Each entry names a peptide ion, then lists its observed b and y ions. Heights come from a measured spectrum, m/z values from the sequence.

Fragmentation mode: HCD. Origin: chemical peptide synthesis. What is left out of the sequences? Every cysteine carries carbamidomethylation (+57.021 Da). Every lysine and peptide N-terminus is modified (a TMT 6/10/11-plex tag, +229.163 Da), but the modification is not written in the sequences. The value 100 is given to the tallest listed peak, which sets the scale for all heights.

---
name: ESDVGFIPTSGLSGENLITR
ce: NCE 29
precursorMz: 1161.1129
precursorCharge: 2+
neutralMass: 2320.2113
mz_array: [977.514, 1344.712, 561.272, 864.430, 359.213, 660.340, 717.362, 175.119, 616.378]
intensity_array: [100, 100, 86, 86, 29, 29, 29, 14, 14]
label: ["b7", "y13", "b3", "b6", "b1", "b4", "b5", "y1", "y5"]

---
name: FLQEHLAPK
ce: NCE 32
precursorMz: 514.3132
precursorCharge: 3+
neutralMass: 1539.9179
mz_array: [442.745, 473.328, 747.424, 544.366, 499.287, 376.276, 657.450, 534.806, 618.381, 884.483, 237.168, 490.323, 397.758, 1068.604, 794.509, 997.567]
intensity_array: [100, 84, 49, 48, 26, 21, 19, 18, 13, 8, 5, 5, 3, 2, 1, 1]
label: ["b5^2+", "y2", "b4", "y3", "b6^2+", "y1", "y4", "b7^2+", "b3", "b5", "y2^2+", "b2", "y5^2+", "b7", "y5", "b6"]

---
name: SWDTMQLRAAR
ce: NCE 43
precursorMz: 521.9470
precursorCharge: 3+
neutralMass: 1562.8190
mz_array: [618.308, 473.766, 175.119, 317.193, 719.356, 503.282, 624.319, 246.156, 531.280, 423.242, 850.397, 293.693, 695.361, 357.722, 978.455, 237.151, 473.294, 659.842, 714.437, 1061.552, 1091.539, 586.378, 845.477, 946.525]
intensity_array: [100, 82, 75, 54, 39, 17, 14, 11, 8, 7, 7, 6, 6, 5, 4, 2, 2, 2, 2, 2, 2, 1, 1, 1]
label: ["b3", "y8^2+", "y1", "y3", "b4", "b2", "y10^2+", "y2", "y9^2+", "y7^2+", "b5", "y5^2+", "b10^2+", "y6^2+", "b6", "y4^2+", "y4", "b9^2+", "y6", "y9", "b7", "y5", "y7", "y8"]

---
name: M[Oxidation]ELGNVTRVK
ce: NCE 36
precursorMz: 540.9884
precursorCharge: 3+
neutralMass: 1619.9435
mz_array: [376.276, 475.344, 558.359, 622.880, 316.226, 501.816, 506.248, 790.397, 366.750]
intensity_array: [100, 82, 55, 55, 18, 18, 18, 18, 9]
label: ["y1", "y2", "y8^2+", "y9^2+", "y3^2+", "y7^2+", "b2", "b5", "y4^2+"]